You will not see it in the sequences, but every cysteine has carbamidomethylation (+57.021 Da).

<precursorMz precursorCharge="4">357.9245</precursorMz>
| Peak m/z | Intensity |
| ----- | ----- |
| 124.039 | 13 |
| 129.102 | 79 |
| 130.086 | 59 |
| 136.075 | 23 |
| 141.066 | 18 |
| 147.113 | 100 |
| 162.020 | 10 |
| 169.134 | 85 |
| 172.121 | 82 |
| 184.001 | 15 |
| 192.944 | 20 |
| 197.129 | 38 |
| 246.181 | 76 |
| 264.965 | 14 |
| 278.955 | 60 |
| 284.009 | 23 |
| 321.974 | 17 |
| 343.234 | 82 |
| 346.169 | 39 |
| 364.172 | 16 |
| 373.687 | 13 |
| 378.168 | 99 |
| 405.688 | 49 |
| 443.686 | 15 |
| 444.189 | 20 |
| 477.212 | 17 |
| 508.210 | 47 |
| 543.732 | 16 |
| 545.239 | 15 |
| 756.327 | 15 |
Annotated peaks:
147.113: y1 +K
246.181: y2 +V
343.234: y3 +P
172.121: y3++
378.168: b6++
443.686: b7++ +M
508.210: b8++ +E
543.732: b9++ +A
129.102: y1-H2O
130.086: y1-NH3
141.066: b2-CH4SO
169.134: internal PV-CO
197.129: internal PV
136.075: immonium Y
Assignment: GM[+15.9949]HYLHMEAPVK - 0.80 or GMHYLHM[+15.9949]EAPVK - 0.15
These differ only in where the modification sits.
Observed mass: 1427.669 Da

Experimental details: Organism(s): Homo sapiens. Digested with trypsin. Mass spectrometer Q Exactive, fragmentation HCD.